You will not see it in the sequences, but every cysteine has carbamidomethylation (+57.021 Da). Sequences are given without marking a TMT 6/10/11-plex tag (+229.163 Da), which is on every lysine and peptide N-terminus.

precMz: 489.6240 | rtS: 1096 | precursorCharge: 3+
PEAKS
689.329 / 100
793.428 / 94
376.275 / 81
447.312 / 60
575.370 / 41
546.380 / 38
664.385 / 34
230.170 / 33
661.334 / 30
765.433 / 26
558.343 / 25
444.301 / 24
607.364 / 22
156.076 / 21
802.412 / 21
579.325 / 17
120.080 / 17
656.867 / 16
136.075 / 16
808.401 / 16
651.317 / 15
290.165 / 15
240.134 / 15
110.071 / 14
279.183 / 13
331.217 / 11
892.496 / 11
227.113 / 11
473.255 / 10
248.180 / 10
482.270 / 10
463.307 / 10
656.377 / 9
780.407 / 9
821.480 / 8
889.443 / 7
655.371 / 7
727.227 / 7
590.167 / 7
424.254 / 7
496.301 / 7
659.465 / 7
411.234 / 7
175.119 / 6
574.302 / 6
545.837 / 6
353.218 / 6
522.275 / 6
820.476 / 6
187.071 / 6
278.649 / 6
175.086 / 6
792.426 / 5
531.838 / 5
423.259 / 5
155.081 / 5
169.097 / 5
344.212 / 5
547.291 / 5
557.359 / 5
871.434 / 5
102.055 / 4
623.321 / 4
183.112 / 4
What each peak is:
- 376.275: y1
- 447.312: y2
- 575.370: y3
- 331.217: b1
- 444.301: b2
- 607.364: b3
- 664.385: b4
- 793.428: b5
- 892.496: b6
- 557.359: y3-H2O
- 558.343: y3-NH3
- 765.433: a5
- 102.055: immonium E
- 136.075: immonium Y
- 230.170: tag ion
First choice: TIYGEVQAK (confident, 99%)
Modified residues: only the fixed ones
Precursor mass error: -3.0 ppm
Share of listed intensity explained: 45%
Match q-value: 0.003

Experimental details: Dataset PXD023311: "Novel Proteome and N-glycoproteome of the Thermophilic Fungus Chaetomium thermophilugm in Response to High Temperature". The sample derives from Thermochaetoides thermophila. Conditions of this sample: strain: CGMCC 3.17990; material: mycelium; medium: CCM medium; time: 3 days growth; temperature: 30, 50 and 55 °C mixed in one TMT set; fraction: 5. The enzyme used for digestion was trypsin. Fragmentation by HCD; spectra measured on Q Exactive Plus.